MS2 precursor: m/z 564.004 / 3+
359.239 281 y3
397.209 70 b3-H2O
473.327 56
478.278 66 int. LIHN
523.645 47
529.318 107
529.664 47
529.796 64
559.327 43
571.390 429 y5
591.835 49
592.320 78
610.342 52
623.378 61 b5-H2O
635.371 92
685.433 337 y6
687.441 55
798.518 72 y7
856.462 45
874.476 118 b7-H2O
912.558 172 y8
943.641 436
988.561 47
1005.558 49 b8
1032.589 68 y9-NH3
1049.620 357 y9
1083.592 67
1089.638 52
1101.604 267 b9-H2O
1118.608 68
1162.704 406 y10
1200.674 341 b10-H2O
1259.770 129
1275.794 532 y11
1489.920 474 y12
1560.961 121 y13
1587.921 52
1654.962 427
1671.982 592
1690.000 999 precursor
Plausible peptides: {"EAK[hydroxyisobutyryl]LIHNLNVILAR": "highly likely"}
Mods: hydroxyisobutyrylation on K3
Calculated mass: 1688.9937 Da
Explained intensity: 67%
Protein: Alpha-2-macroglobulin receptor-associated protein (Lrpap1, P55302)
Protein positions: 111-124
Species: Mus musculus
Neutral mass: 1688.990 Da

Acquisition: Sample: Mus musculus. The sample: material: kidney. Protease: trypsin. Spectra from timsTOF Pro. These are deconvoluted peaks, so an ion of higher charge, the precursor included, can appear at its 1+ m/z.